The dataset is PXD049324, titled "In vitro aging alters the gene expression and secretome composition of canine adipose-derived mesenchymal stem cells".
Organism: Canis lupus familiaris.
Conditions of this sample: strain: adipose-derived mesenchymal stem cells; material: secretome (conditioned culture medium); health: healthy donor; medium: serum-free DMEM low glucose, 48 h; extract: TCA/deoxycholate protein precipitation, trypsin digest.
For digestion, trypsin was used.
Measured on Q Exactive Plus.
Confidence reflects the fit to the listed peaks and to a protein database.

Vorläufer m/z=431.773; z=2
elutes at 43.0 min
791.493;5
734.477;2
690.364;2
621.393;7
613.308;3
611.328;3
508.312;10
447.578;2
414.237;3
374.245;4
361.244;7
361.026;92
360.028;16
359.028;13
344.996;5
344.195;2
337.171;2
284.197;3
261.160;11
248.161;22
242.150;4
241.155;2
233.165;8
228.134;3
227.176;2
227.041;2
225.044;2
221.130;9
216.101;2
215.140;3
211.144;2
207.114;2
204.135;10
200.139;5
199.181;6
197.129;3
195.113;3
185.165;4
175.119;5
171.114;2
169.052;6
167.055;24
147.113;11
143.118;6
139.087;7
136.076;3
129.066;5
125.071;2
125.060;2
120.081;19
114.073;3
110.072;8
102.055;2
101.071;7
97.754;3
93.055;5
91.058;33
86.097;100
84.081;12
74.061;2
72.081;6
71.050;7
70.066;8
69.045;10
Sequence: AGIIFITK
How sure: 99%
Alternatives: none found
PTMs: none; Formula: C42H71N9O10; Calculated mass: 861.5324 Da; Share of listed intensity explained: 38%; Precursor neutral mass: 861.531 Da; Order taken from the database: none
Interpreted peaks: 74.061 [T immonium], 84.081 [K-NH3 immonium], 86.097 [L/I immonium], 101.071 [a2], 120.081 [F immonium], 129.066 [b2], 147.113 [y1], 242.150 [b3], 248.161 [y2], 284.197 [int GII], 361.244 [y3], 374.245 [int IIF], 508.312 [y4], 621.393 [y5], 734.477 [y6], 791.493 [y7]